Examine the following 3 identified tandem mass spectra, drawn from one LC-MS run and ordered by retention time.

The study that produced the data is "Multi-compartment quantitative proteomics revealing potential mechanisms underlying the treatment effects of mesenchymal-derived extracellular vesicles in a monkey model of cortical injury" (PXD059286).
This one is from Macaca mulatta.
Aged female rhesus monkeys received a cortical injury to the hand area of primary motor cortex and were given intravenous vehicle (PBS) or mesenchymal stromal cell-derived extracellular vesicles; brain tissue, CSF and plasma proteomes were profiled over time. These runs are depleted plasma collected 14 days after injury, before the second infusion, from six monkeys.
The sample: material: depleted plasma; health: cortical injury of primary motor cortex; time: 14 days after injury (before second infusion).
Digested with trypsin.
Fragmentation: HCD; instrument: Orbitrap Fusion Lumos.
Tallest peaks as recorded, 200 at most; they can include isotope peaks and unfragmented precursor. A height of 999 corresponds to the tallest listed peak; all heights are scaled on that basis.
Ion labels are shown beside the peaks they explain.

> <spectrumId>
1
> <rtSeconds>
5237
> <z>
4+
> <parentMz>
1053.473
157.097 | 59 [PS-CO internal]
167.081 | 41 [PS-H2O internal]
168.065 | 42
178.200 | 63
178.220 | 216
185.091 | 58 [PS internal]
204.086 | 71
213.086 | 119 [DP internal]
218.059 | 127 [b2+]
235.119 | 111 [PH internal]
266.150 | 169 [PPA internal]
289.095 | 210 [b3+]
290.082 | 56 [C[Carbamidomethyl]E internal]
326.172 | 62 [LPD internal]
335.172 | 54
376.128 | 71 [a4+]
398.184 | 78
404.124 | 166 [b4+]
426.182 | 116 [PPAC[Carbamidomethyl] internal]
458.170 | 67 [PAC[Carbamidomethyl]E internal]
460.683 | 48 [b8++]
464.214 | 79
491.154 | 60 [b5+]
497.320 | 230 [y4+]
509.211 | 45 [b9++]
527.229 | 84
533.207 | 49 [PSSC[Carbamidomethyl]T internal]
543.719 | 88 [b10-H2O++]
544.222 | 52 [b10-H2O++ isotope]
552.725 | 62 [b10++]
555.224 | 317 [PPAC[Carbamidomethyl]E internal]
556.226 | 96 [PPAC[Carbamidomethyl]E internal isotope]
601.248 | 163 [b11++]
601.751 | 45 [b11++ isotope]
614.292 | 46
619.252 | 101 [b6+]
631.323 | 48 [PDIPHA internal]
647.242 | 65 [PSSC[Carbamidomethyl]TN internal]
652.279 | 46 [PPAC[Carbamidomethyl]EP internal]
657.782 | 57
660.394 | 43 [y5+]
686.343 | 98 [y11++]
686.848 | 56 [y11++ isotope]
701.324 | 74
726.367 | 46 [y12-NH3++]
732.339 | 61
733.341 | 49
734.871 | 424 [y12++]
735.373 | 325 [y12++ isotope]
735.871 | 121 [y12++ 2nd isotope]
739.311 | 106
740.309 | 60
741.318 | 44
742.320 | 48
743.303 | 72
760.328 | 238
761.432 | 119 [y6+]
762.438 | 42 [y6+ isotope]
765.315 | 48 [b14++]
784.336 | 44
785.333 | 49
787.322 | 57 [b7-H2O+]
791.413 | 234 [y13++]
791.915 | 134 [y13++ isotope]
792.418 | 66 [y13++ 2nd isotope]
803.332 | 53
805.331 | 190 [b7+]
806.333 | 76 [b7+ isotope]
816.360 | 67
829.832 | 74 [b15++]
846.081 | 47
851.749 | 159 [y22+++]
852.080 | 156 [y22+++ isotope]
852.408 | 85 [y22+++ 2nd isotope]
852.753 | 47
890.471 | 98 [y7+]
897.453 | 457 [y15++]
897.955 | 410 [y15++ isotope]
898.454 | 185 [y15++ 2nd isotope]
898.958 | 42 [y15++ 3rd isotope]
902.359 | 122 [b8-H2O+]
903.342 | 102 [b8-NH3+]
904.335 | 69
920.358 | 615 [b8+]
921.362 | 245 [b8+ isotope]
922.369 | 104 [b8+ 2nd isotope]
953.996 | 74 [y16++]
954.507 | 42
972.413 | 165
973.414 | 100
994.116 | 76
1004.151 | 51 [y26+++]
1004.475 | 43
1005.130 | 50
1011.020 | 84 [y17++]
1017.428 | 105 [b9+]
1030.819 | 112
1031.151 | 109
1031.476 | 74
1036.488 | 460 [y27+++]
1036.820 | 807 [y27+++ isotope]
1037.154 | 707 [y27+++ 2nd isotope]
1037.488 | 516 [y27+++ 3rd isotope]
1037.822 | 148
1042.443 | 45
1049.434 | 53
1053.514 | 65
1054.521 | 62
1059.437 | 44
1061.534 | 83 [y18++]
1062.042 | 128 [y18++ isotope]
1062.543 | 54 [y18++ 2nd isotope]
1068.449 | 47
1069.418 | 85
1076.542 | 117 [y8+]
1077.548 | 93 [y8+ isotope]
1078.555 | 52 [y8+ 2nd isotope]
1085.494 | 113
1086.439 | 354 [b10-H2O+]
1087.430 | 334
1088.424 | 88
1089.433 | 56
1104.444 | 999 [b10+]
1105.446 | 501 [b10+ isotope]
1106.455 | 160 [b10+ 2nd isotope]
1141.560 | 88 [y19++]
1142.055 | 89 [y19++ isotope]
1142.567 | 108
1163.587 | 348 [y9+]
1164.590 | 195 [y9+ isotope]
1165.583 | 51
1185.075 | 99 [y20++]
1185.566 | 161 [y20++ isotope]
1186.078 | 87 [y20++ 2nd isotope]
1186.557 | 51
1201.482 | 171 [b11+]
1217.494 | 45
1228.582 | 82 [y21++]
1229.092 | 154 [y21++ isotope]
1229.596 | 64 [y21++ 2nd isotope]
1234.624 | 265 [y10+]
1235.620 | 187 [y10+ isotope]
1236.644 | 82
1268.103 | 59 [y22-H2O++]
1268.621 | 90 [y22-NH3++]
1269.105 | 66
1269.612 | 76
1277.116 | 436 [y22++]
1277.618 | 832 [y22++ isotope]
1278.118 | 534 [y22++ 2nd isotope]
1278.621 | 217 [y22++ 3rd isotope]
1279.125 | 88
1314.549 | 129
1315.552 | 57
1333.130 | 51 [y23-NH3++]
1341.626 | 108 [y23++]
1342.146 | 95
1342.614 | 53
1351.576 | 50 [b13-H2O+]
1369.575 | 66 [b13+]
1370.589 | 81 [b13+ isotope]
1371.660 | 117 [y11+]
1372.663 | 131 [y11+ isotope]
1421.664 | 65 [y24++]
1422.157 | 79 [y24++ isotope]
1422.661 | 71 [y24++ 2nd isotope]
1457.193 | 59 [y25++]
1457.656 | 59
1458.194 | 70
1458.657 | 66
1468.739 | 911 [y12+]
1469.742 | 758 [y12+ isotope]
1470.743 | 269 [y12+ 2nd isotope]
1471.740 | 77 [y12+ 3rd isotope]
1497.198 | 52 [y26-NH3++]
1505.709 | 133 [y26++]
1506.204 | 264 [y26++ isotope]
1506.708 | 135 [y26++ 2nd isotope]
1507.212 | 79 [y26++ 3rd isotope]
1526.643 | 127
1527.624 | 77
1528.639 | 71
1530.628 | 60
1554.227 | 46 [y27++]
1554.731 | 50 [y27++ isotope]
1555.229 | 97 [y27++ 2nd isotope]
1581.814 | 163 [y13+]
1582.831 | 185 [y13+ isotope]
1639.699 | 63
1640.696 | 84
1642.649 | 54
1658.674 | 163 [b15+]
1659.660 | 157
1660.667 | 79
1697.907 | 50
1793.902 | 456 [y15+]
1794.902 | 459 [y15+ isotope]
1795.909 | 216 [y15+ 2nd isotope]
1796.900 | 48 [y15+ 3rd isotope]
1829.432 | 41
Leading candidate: C[Carbamidomethyl]GADSKWDPSPPAC[Carbamidomethyl]EPSSC[Carbamidomethyl]TNLPDIPHASWETYPRPK
Probability correct: 99%
Modifications: carbamidomethylation on C1, carbamidomethylation on C14 and carbamidomethylation on C19; Molecular formula: C182H268N50O60S3; Order not fixed by the main ion series: C1-G2, P23-D24, P34-K37

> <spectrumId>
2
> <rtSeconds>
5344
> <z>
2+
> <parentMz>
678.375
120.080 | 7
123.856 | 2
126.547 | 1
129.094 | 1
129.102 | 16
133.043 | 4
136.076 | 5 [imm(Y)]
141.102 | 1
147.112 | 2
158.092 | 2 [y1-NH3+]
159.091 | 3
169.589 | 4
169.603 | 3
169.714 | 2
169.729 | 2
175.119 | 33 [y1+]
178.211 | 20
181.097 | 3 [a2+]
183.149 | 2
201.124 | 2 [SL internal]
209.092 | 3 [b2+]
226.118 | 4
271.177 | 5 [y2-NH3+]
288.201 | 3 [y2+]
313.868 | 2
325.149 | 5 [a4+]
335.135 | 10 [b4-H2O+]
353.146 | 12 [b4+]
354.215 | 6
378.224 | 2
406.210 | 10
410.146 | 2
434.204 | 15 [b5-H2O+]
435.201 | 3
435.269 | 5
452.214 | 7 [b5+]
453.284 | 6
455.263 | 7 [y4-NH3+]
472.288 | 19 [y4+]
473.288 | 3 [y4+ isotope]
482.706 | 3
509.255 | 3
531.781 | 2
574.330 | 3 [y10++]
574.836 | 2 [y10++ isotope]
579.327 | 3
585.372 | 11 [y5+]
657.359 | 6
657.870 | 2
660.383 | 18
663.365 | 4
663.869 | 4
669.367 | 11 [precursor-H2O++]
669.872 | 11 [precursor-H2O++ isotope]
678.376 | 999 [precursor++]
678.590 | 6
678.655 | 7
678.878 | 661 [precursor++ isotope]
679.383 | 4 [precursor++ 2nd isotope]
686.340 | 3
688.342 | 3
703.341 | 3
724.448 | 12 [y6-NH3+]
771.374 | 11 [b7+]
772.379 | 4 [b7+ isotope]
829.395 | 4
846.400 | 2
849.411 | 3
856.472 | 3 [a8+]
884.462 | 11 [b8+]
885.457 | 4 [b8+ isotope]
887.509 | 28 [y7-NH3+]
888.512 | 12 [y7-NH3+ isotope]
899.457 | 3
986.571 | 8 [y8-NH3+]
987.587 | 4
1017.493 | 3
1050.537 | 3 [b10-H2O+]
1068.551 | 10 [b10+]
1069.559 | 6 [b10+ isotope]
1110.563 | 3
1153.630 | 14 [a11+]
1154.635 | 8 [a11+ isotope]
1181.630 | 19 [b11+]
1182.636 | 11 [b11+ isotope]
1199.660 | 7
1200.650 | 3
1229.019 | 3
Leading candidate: [Gln->pyro-Glu]-QPGSVYRLPSLR
Probability correct: 99%
Modifications: cyclisation to pyroglutamate on the N-terminus; Molecular formula: C61H98N18O17; Order not fixed by the main ion series: Q1-P2, G3-S4, Y6-R7, P9-S10

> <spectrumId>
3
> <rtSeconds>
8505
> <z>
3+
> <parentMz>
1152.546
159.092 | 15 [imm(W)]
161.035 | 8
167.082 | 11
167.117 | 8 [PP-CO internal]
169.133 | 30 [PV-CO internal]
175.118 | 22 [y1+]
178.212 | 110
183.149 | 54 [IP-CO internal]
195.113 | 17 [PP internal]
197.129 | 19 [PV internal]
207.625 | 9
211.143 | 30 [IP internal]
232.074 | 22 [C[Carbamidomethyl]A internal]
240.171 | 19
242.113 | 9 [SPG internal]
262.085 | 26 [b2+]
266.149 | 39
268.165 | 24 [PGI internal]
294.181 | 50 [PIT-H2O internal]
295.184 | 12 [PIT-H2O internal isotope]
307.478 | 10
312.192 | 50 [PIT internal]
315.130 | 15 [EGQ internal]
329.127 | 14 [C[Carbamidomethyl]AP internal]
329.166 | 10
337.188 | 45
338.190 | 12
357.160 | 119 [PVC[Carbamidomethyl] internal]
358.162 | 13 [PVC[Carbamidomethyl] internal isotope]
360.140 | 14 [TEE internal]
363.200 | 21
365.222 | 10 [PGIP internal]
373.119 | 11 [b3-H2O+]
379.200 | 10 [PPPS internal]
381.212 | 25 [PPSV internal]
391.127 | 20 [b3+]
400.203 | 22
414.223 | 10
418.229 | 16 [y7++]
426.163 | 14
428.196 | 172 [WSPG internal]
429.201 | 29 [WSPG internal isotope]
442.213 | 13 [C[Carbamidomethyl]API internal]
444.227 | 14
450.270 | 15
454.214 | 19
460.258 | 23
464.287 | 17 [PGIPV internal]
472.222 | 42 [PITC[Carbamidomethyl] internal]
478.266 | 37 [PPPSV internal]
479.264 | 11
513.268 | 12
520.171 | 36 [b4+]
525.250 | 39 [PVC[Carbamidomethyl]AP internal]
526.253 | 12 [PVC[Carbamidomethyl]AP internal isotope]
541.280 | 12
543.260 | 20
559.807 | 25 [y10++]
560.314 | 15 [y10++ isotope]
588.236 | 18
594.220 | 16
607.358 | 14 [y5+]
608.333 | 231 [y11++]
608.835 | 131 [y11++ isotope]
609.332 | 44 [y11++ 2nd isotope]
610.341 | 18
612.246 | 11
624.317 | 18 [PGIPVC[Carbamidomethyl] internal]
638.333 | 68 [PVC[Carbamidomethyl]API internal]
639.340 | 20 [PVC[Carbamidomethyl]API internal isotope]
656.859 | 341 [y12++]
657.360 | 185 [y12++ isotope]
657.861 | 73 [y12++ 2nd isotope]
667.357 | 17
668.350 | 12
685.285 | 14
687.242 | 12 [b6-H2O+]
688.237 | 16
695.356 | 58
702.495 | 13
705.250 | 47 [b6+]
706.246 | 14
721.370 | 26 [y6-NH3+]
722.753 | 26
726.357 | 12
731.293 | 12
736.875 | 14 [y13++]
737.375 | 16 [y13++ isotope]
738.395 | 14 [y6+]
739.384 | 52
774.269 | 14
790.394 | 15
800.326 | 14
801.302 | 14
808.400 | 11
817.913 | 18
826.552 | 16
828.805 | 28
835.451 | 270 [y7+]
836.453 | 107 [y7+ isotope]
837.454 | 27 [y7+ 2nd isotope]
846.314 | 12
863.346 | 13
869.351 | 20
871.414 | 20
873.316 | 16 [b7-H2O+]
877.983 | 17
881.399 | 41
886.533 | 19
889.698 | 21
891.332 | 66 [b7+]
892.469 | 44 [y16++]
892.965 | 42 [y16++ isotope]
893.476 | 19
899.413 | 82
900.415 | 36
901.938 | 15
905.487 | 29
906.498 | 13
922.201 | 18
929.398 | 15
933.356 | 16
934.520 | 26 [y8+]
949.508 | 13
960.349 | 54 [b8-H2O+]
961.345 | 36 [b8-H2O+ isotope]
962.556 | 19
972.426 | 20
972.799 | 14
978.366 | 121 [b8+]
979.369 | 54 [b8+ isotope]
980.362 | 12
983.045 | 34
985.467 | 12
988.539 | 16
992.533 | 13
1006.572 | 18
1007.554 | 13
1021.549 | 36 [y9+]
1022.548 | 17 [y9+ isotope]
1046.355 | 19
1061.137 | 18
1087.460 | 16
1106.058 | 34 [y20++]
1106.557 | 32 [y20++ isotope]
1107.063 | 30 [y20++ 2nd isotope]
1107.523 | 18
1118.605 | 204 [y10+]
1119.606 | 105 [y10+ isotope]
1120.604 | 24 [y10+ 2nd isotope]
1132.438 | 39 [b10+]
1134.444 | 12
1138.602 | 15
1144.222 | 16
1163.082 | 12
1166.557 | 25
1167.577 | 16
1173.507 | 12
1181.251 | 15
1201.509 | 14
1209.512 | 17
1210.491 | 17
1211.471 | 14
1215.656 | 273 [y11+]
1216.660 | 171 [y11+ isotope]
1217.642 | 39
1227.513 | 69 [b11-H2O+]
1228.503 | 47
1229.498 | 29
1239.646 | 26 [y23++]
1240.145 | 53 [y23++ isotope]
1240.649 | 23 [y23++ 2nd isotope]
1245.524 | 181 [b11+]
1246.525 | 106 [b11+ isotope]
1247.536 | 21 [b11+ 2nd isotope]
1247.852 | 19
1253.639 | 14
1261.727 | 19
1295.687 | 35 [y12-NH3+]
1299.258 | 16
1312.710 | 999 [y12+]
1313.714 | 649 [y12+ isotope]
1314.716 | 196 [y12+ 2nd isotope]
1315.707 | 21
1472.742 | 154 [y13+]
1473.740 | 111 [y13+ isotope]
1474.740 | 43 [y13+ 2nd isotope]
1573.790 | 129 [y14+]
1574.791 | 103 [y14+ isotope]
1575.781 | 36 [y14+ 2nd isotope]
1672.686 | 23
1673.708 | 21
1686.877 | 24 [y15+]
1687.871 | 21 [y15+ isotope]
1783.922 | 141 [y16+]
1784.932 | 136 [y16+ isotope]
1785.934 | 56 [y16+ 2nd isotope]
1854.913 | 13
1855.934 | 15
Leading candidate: C[Carbamidomethyl]TEEGQWSPGIPVC[Carbamidomethyl]APITC[Carbamidomethyl]PPPSVPMFATLR
Probability correct: 99%
Modifications: carbamidomethylation on C1, carbamidomethylation on C14 and carbamidomethylation on C19; Molecular formula: C152H235N39O45S4; Order not fixed by the main ion series: C1-T2, G5-Q6, P9-G10, P12-A15, F27-L30